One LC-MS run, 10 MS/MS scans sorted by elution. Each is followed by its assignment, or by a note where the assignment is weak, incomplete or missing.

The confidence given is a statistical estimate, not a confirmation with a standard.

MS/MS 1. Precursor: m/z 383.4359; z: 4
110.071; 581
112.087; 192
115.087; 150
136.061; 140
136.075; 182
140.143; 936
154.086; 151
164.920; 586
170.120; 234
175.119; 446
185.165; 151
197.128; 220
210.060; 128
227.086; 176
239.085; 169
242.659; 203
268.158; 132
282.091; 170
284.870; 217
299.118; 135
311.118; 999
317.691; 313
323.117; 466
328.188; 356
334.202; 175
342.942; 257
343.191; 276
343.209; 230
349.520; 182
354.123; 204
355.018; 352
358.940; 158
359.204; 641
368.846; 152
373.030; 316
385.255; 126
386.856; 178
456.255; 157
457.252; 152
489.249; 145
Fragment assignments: y(1)+ 175.12, y(3)+ 359.20, y(4)+ 456.26, b(6)-H3PO4++ 489.25, precursor-H3PO4++++ 358.94, imm H 110.07, imm R-NH3 112.09
Interpretation: [+229.1629]-HM[+15.9949]TRHS[+79.9663]PPSR
Estimated probability: 85%
Could also be: none in contention
Mods: a TMT 6/10/11-plex tag on the N-terminus, oxidation on M2 and phosphorylation on S6
Molecular formula: C57[13C]4H101N21[15N]O20PS
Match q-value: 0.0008

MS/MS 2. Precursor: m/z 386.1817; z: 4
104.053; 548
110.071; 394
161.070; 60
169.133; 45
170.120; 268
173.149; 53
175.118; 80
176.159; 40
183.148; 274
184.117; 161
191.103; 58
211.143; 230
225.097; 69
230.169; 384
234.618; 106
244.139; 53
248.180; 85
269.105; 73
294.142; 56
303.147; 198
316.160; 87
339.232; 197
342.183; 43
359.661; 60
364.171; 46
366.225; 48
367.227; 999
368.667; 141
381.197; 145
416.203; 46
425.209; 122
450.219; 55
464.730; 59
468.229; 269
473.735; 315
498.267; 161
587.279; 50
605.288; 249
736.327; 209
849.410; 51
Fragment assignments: y(1)+ 175.12, b(1)+ 367.23, b(1)++ 184.12, b(2)+ 498.27, y(2)-H3PO4+ 244.14, y(3)-H3PO4+ 381.20, y(3)-H3PO4++ 191.10, y(4)-H3PO4+ 468.23, y(4)-H3PO4++ 234.62, y(5)-H3PO4+ 605.29, y(5)-H3PO4++ 303.15, y(6)-H3PO4+ 736.33, y(6)-H3PO4++ 368.67, y(7)-H3PO4+ 849.41, y(7)-H3PO4++ 425.21, y(8)-H3PO4++ 473.74, a(1)+ 339.23, PL-CO internal 183.15, PL internal 211.14, HS internal 225.10, MH internal 269.11, MPL internal 342.18, imm M 104.05, imm H 110.07, whole tag 230.17
Interpretation: [+229.1629]-HMPLMHSHS[+79.9663]R
Estimated probability: 98%
Could also be: none in contention
Mods: a TMT 6/10/11-plex tag on the N-terminus and phosphorylation on S9
Molecular formula: C59[13C]4H102N20[15N]O18PS2

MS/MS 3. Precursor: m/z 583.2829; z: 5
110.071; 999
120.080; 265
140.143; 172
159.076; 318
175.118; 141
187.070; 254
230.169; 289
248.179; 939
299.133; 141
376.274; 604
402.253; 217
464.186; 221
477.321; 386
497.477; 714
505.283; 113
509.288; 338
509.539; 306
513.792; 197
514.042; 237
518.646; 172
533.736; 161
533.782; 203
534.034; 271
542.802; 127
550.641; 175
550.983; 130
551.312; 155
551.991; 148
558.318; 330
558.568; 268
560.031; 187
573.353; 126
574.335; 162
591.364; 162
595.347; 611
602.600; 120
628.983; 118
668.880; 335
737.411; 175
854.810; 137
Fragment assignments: y(1)+ 376.27, y(2)+ 477.32, y(3)+ 591.36, b(14)+++ 602.60, y(3)-H2O+ 573.35, y(3)-NH3+ 574.34, PSN internal 299.13, imm H 110.07, imm F 120.08, whole tag 230.17
Interpretation: [+229.1629]-DAAHS[+79.9663]PHNSQSNIHFPSNANTK[+229.1629]
Estimated probability: 55%
Could also be: none in contention

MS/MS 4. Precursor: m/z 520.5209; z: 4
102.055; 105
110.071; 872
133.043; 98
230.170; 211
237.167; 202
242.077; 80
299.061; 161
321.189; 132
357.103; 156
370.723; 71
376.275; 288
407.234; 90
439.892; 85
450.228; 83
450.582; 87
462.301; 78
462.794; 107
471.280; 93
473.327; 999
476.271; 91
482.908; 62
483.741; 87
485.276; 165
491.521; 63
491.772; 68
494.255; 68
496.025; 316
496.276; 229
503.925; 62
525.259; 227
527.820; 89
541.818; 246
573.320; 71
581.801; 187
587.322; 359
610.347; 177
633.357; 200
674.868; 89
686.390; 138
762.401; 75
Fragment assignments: y(1)+ 376.28, y(2)+ 473.33, y(2)++ 237.17, y(3)+ 633.36, y(4)+ 762.40, b(5)++ 483.74, b(8)+++ 439.89, b(9)+++ 482.91, b(3)-H3PO4++ 321.19, b(4)-H3PO4++ 370.72, b(6)-H3PO4++ 485.28, b(6)-H2O++ 525.26, b(7)-H3PO4++ 541.82, b(7)-H2O++ 581.80, b(8)-H3PO4++ 610.35, b(9)-H3PO4++ 674.87, precursor-H3PO4++++ 496.03, imm E 102.06, imm H 110.07, imm C(cam) 133.04, whole tag 230.17, precursor-H3PO4++++ isotope 496.28
Interpretation: [+229.1629]-RWS[+79.9663]VQTIHEC[+57.0215]PK[+229.1629]
Estimated probability: 99%
Could also be: none in contention
Mods: a TMT 6/10/11-plex tag on the N-terminus, phosphorylation on S3, carbamidomethylation on C10 and a TMT 6/10/11-plex tag on K12
Molecular formula: C83[13C]8H146N23[15N]2O26PS
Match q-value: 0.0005

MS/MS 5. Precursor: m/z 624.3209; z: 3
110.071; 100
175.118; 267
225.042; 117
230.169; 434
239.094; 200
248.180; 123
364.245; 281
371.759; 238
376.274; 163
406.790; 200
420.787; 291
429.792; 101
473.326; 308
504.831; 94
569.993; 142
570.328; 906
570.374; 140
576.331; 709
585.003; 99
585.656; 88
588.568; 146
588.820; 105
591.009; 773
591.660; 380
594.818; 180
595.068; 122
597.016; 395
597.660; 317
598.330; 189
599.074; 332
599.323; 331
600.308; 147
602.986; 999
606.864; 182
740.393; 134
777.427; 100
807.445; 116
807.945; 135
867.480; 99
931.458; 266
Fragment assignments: y(1)+ 376.27, y(2)+ 473.33, y(4)++ 371.76, y(8)++ 606.86, precursor-H3PO4+++ 591.66, precursor-CH4SO+++ 602.99, whole tag 230.17
Interpretation: [+229.1629]-S[+79.9663]M[+15.9949]DNLNELRPK[+229.1629]
Estimated probability: 90%
Could also be: none in contention
Mods: a TMT 6/10/11-plex tag on the N-terminus, phosphorylation on S1, oxidation on M2 and a TMT 6/10/11-plex tag on K11
Molecular formula: C70[13C]8H134N19[15N]2O27PS
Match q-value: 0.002

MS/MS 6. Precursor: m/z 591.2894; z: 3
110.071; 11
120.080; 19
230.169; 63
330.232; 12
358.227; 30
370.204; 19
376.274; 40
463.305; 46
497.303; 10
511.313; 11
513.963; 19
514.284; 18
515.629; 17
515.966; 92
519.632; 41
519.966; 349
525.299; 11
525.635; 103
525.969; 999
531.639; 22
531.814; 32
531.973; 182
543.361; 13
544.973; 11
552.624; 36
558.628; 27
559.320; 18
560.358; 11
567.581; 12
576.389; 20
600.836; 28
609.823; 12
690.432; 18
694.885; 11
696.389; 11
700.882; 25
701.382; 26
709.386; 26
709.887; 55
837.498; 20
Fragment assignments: y(1)+ 376.27, y(2)+ 463.31, y(3)+ 576.39, y(4)+ 690.43, y(5)+ 837.50, y(6)++ 497.30, b(1)+ 358.23, y(7)-H3PO4++ 531.81, b(3)-H3PO4+ 514.28, a(1)+ 330.23, precursor-H3PO4+++ 558.63, imm F 120.08, whole tag 230.17
Interpretation: [+229.1629]-QS[+79.9663]SS[+79.9663]RFNLSK[+229.1629]
Estimated probability: 45%
Could also be: [+229.1629]-QSS[+79.9663]S[+79.9663]RFNLSK[+229.1629] [40%]

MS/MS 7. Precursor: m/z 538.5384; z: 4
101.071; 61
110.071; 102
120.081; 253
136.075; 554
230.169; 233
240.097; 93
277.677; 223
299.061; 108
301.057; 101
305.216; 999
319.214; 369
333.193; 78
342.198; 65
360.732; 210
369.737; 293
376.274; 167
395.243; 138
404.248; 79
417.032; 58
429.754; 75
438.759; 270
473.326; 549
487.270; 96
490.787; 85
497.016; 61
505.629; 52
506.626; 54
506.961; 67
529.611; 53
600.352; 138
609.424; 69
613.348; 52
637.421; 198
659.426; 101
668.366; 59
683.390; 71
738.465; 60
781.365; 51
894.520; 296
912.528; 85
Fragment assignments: y(1)+ 376.27, y(2)+ 473.33, y(4)+ 659.43, y(7)++ 490.79, y(10)-NH3++ 668.37, b(3)-H3PO4+ 487.27, b(4)-H3PO4+ 600.35, b(5)-H2O+ 781.37, imm Q 101.07, imm H 110.07, imm F 120.08, whole tag 230.17
Interpretation: [+229.1629]-TS[+79.9663]SLTQFPPSHSVPK[+229.1629]
Estimated probability: 40%
Could also be: [+229.1629]-TSS[+79.9663]LTQFPPSHSVPK[+229.1629] [35%]; [+229.1629]-T[+79.9663]SSLTQFPPSHSVPK[+229.1629] [10%]

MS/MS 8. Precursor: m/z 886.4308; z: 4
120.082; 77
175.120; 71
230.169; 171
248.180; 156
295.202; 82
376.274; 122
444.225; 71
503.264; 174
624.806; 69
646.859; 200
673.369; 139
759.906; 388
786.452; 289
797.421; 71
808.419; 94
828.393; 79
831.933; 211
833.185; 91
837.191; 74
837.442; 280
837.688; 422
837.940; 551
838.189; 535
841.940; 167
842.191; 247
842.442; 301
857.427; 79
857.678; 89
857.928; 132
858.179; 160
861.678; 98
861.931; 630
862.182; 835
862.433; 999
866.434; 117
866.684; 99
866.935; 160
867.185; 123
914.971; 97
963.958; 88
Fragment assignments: y(1)+ 175.12, y(3)++ 295.20, y(9)++ 646.86, y(11)++ 759.91, b(3)+ 503.26, b(5)+ 673.37, b(6)+ 786.45, b(13)++ 797.42, b(14)-H3PO4++ 831.93, b(16)-H3PO4++ 963.96, precursor-H3PO4++++ 861.93, whole tag 230.17, precursor-H3PO4++++ isotope 862.18, precursor-H3PO4++++ 2nd isotope 862.43
Interpretation: [+229.1629]-TGDLGIPVNPEDRS[+79.9663]PS[+79.9663]PEPIYNSEGK[+229.1629]R
Estimated probability: 90%
Could also be: none in contention
Mods: a TMT 6/10/11-plex tag on the N-terminus, phosphorylation on S14, phosphorylation on S16 and a TMT 6/10/11-plex tag on K26
Molecular formula: C141[13C]8H240N38[15N]2O55P2
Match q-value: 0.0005

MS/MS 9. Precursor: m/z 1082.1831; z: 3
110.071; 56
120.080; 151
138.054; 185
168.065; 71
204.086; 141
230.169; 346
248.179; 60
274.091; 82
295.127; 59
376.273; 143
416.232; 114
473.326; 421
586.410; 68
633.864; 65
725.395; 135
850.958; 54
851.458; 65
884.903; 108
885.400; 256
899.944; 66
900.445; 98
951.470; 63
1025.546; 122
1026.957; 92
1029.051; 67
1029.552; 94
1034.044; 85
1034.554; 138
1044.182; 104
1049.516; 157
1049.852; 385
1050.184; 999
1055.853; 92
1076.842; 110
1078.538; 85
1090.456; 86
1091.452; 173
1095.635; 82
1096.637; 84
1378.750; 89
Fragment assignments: y(1)+ 376.27, y(2)+ 473.33, y(3)+ 586.41, y(7)+ 1095.64, y(10)+ 1378.75, b(2)+ 416.23, b(9)+ 1090.46, y(17)-H3PO4++ 1029.05, b(16)-H3PO4++ 884.90, imm F 120.08, whole tag 230.17, y(17)-H3PO4++ isotope 1029.55, y(7)+ isotope 1096.64
Interpretation: [+229.1629]-ADEC[+57.0215]AGAADGLPGRES[+79.9663]PADFFSQLPK[+229.1629]
Estimated probability: 90%
Could also be: none in contention
Mods: a TMT 6/10/11-plex tag on the N-terminus, carbamidomethylation on C4, phosphorylation on S16 and a TMT 6/10/11-plex tag on K26
Molecular formula: C132[13C]8H217N34[15N]2O48PS
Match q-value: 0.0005

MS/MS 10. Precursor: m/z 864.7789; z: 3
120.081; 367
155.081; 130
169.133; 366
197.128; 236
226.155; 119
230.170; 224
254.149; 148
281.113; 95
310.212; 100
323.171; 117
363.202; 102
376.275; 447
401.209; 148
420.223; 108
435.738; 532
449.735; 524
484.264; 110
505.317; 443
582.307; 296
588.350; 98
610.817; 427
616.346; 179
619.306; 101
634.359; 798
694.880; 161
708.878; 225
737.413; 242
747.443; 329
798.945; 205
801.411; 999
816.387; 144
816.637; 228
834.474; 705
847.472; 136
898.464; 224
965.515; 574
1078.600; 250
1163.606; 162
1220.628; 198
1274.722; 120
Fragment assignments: y(1)+ 376.28, y(2)+ 505.32, y(3)+ 634.36, y(4)+ 747.44, y(5)+ 834.47, y(6)+ 965.52, y(7)+ 1078.60, y(9)+ 1274.72, y(13)++ 798.95, y(14)++ 847.47, b(3)+ 619.31, y(3)-H2O+ 616.35, b(5)-H3PO4+ 801.41, b(6)-H3PO4+ 898.46, b(9)-H3PO4+ 1163.61, b(10)-H3PO4+ 1220.63, GP internal 155.08, PV-CO internal 169.13, PV internal 197.13, GPV internal 254.15, PVI internal 310.21, PPAG internal 323.17, PPPA internal 363.20, PPPAG internal 420.22, whole tag 230.17
Interpretation: [+229.1629]-QM[+15.9949]NLS[+79.9663]PPPAGPVIMSIEEK[+229.1629]
Estimated probability: 99%
Could also be: none in contention
Mods: a TMT 6/10/11-plex tag on the N-terminus, oxidation on M2, phosphorylation on S5 and a TMT 6/10/11-plex tag on K19
Molecular formula: C105[13C]8H189N24[15N]2O36PS2
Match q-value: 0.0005

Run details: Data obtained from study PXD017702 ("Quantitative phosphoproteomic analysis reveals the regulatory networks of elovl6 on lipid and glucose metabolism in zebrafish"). Sample from Danio rerio. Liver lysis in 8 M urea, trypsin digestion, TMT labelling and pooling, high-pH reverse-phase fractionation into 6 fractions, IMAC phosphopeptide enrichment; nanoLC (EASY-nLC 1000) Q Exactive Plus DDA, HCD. Sample details: material: liver; extract: IMAC phosphopeptide enrichment; tmt mix: wild type and elovl6 knockout livers. Cleavage enzyme: trypsin. Instrument and fragmentation method: Q Exactive Plus, HCD.